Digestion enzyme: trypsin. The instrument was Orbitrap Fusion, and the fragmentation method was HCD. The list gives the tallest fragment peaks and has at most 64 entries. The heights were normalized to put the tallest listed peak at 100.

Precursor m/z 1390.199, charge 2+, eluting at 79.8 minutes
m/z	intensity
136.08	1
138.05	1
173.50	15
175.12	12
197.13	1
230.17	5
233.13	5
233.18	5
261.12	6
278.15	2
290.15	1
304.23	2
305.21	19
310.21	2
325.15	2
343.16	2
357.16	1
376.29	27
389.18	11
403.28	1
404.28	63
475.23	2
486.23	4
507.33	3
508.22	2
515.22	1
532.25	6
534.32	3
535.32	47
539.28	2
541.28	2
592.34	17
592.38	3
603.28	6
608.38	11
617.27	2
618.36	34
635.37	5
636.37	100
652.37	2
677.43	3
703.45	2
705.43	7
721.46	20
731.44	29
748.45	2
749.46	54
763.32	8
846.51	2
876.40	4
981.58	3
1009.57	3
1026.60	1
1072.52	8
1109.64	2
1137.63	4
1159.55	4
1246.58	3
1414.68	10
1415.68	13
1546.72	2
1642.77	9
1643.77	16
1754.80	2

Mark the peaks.
y1 +R	175.12
y2 +D	290.15
y4 +GQ	475.23
y5 +G	532.25
y6 +A	603.28
y7 +C[Carbamidomethyl]	763.32
y8 +I	876.40
y10 +PV	1072.52
y11 +S	1159.55
y12 +S	1246.58
y14 +PA	1414.68
y16 +PM	1642.77
b1 +[TMTpro]-V	404.28
b2 +M	535.32
b3 +T	636.37
b4 +I	749.46
b5 +P	846.51
b6 +Y	1009.57
b7 +Q	1137.63
y5-NH3	515.22
b3-H2O	618.36
b4-H2O	731.44
a1	376.29
a2	507.33
a3	608.38
a4	721.46
a6	981.58
a7	1109.64
internal-PV	197.13
internal-PY-CO	233.13
internal-PY	261.12
internal-PVI	310.21
internal-PASS	343.16
internal-QPM	357.16
internal-PYQ	389.18
internal-PYQP	486.23
internal-PASSPV	539.28
internal-PVIC[Carbamidomethyl]A	541.28
internal-PYQPM	617.27
immonium Y	136.08
cleaved tag	305.21
y14 iso1	1415.68
y16 iso1	1643.77

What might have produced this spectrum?
[TMTpro]-VMTIPYQPMPASSPVIC[Carbamidomethyl]AGGQDR
Match probability: 0.99